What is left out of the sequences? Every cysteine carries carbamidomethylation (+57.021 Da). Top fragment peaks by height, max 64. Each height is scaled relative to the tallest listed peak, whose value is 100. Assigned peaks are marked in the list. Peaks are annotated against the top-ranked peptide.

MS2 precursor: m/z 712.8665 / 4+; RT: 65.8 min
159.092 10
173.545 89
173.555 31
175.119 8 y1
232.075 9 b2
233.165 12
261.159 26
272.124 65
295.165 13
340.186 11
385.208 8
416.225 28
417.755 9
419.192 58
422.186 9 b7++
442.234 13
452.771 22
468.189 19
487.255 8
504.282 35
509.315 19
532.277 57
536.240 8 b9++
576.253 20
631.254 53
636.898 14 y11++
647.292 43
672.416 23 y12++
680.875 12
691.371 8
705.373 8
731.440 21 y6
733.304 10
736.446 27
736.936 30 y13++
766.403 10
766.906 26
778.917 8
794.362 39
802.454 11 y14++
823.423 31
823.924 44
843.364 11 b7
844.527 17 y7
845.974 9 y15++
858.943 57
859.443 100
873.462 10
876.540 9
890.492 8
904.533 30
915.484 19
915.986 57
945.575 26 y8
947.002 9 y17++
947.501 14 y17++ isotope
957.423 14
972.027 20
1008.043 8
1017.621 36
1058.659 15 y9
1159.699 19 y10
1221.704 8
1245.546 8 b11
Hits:
1) ACQKPEELDSSMEALTLTLTEVVKR (confidence 99%)
Modified residues: only the fixed ones
Molecular formula: C120H206N32O43S2
Monoisotopic mass: 2847.4358 Da
Cleavages seen: 15 of 24
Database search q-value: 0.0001
Source protein: Phosphoinositide 3-kinase regulatory subunit 5 (Pik3r5, Q5SW28)
Residues: 752-776
Species: Mus musculus
Residues the ladder does not order: A1-C2, Q3-E7, T20-K24

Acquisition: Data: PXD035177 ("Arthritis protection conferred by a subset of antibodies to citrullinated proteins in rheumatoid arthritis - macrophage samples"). Material from Mus musculus was analysed. LPS-stimulated macrophage membrane/cytosolic protein extract immunoprecipitated with biotinylated antibodies on streptavidin beads; DTT/iodoacetamide, trypsin digestion, C18 desalting; nanoLC C18 50 cm, 80 min gradient, Orbitrap Fusion Lumos. Experimental condition: material: macrophage protein extract; treatment: LPS stimulation overnight; dose: 500 ng/ml LPS; extract: immunoprecipitation with biotinylated monoclonal antibody. Digestion protease: trypsin. Acquired on Orbitrap Fusion Lumos with HCD.